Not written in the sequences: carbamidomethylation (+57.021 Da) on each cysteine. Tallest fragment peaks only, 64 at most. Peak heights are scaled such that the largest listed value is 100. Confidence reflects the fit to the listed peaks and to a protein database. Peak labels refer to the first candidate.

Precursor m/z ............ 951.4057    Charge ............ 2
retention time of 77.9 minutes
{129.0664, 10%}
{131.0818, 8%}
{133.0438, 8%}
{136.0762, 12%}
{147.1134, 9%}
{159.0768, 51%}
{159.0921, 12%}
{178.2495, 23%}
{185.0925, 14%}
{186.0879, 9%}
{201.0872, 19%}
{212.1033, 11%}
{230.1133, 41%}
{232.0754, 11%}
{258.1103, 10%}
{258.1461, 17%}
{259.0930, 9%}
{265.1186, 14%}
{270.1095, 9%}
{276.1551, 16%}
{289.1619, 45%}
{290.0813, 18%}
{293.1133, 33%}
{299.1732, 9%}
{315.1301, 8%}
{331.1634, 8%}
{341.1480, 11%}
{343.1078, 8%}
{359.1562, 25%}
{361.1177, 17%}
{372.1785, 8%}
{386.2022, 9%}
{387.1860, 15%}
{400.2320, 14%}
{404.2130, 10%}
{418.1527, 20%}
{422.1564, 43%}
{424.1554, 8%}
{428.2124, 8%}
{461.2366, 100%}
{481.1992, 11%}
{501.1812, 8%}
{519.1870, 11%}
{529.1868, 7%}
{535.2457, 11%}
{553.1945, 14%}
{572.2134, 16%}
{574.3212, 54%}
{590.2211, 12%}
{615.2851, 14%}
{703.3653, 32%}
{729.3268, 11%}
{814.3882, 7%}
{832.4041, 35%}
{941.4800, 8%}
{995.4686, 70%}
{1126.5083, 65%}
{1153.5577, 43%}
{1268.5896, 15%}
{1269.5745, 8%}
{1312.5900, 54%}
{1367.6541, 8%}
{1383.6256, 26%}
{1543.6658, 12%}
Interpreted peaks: y1 = 147.1134; y2 = 276.1551; y3 = 404.2130; y4 = 461.2366; y5 = 574.3212; y6 = 703.3653; y7 = 832.4041; y8 = 995.4686; y9 = 1126.5083; y10 = 1312.5900; y11 = 1383.6256; y12 = 1543.6658; b2 = 159.0768; b3 = 230.1133; b4 = 359.1562; b5 = 519.1870; b6 = 590.2211; y2-H2O = 258.1461; y3-H2O = 386.2022; y3-NH3 = 387.1860; y7-H2O = 814.3882; b3-H2O = 212.1033; b4-H2O = 341.1480; b5-H2O = 501.1812; b6-H2O = 572.2134; a2 = 131.0818; a4 = 331.1634; internal GA = 129.0664; internal GQ = 186.0879; internal AE = 201.0872; internal CA = 232.0754; internal QE = 258.1103; internal EE = 259.0930; internal YE-CO = 265.1186; internal EC = 290.0813; internal YE = 293.1133; internal IGQ = 299.1732; internal GQE = 315.1301; internal AEC-H2O = 343.1078; internal AEC = 361.1177; internal EEI = 372.1785; internal CAW = 418.1527; internal YEE = 422.1564; internal MYE = 424.1554; internal EIGQ = 428.2124; internal MYEE = 553.1945; immonium C(cam) = 133.0438; immonium Y = 136.0762; immonium W = 159.0921
Putative IDs:
- TGAECAWMYEEIGQEK | 99%
PTMs: only the fixed ones; Elemental formula: C81H120N20O29S2; Mass error: -0.2 ppm; Intensity explained: 81%; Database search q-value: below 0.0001; Source protein: Xylulose kinase (xylB, Q2RGW8); Neutral mass: 1900.797 Da; Residues the ladder does not order: T1-G2

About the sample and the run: This one is from Moorella thermoacetica ATCC 39073. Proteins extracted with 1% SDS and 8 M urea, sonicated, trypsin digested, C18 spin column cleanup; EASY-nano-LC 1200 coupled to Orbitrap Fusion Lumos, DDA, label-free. The sample: strain: ATCC 39073. Proteins were cut into peptides with trypsin. Fragment spectra were generated by HCD and measured on Orbitrap Fusion Lumos.